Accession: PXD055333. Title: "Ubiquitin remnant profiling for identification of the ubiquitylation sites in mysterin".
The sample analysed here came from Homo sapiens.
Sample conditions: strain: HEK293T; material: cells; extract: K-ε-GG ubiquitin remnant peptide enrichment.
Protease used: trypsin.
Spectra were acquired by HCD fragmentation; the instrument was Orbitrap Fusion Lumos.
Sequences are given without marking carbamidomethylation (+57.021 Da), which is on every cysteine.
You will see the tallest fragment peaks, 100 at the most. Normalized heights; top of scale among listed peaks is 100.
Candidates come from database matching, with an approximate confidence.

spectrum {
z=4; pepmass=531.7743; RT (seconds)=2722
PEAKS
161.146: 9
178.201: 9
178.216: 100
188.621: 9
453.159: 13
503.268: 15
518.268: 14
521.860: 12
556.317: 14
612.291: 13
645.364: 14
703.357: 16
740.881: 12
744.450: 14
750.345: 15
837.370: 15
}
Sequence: KENLAYGK[+114.0429]GVLSGEECKK
Certainty: tentative, 60%
Observed mass: 2123.068 Da
Explained peaks:
* 556.317 = b5
* 703.357 = y12++
* 750.345 = y6
* 837.370 = y7